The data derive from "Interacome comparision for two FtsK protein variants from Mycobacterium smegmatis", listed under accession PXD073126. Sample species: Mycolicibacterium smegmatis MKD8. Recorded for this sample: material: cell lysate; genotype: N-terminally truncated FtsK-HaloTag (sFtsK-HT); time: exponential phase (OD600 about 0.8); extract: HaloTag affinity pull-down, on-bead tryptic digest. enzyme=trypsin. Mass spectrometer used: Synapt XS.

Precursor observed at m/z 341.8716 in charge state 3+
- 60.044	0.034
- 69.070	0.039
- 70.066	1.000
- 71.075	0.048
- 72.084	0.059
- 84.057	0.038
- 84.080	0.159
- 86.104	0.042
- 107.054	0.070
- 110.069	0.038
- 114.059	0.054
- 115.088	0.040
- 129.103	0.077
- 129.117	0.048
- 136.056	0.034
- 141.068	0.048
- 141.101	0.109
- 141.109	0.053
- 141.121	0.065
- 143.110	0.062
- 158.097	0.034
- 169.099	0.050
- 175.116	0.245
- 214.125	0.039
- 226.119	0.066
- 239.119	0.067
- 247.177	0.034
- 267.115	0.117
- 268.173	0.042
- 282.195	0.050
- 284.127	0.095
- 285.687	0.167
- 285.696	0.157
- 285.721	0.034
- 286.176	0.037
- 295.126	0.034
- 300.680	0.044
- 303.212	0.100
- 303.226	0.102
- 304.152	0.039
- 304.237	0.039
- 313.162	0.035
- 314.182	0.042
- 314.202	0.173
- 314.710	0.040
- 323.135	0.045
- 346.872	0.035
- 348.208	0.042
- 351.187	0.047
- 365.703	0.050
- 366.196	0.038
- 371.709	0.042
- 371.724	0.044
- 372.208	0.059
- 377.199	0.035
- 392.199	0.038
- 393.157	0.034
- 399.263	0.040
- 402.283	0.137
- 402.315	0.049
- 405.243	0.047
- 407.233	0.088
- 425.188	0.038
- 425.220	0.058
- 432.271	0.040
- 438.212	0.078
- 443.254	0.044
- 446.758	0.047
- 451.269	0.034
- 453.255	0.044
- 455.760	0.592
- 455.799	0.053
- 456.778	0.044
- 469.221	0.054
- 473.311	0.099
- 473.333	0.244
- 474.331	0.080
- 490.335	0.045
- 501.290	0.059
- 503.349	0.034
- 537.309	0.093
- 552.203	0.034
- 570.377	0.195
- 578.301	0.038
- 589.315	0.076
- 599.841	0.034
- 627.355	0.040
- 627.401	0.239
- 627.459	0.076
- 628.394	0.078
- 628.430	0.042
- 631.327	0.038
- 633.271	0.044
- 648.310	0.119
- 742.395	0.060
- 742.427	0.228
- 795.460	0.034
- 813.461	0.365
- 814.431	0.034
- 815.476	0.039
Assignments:
175.116 → y1
303.212 → y2
402.283 → y3
473.311 → y4
570.377 → y5
285.687 → y5++
627.401 → y6
314.202 → y6++
742.427 → y7
371.709 → y7++
813.461 → y8
407.233 → y8++
455.760 → y9++
795.460 → y8-H2O
446.758 → y9-H2O++
169.099 → internal PA
226.119 → internal GPA
284.127 → internal PAD
70.066 → Imm-P
84.080 → Imm-K-NH3
Peptide candidates:
1. LPADGPAVKR (very high)
Mods: none
Elemental formula: C45H78N14O13
Monoisotopic mass: 1022.5873 Da
Mass error: +5.5 ppm
Explained intensity: 49%
Bond coverage: 9 of 9
Protein: DNA-binding protein HupB (hup, Q9ZHC5)
Residues: 95-104
Organism: Mycolicibacterium smegmatis
Neutral mass: 1022.593 Da